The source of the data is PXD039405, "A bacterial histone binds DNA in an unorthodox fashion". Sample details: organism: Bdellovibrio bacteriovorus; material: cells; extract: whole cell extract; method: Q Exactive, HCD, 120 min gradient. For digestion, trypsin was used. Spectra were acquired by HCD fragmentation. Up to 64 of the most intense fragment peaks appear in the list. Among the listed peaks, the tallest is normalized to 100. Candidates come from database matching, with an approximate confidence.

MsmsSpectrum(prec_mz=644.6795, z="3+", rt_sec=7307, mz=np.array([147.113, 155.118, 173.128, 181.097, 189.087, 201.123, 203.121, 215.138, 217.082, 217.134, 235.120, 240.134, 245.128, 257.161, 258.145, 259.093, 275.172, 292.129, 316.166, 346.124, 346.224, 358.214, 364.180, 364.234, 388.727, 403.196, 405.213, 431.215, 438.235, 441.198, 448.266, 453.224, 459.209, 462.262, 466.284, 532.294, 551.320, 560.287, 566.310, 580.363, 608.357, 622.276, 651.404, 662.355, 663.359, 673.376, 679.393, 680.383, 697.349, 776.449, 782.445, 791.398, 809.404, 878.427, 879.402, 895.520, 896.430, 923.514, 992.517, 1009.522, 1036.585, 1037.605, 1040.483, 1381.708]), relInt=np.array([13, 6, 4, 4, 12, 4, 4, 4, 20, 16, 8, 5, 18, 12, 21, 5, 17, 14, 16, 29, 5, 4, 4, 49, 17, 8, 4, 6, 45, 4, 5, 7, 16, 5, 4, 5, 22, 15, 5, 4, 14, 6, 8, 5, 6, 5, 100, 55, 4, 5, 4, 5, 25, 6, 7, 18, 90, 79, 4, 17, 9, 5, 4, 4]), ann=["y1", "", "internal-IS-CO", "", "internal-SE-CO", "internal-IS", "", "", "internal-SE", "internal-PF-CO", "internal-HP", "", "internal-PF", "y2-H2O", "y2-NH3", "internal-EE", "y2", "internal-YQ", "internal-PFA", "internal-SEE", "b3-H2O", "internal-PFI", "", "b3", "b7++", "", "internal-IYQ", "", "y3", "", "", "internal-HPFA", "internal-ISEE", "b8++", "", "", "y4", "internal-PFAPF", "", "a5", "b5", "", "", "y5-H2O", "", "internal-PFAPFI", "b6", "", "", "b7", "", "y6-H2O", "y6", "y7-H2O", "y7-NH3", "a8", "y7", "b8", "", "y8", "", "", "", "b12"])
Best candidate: LLHPFAPFISEEIYQK (very strong)
Modifications: none
Precursor mass error: -1.4 ppm
Share of listed intensity explained: 82%
Bond coverage: 11 of 15
Protein match: Valine--tRNA ligase (valS, Q6MQK8)
Taxon: Bdellovibrio bacteriovorus
Order taken from the database: L1-H3, P4-F5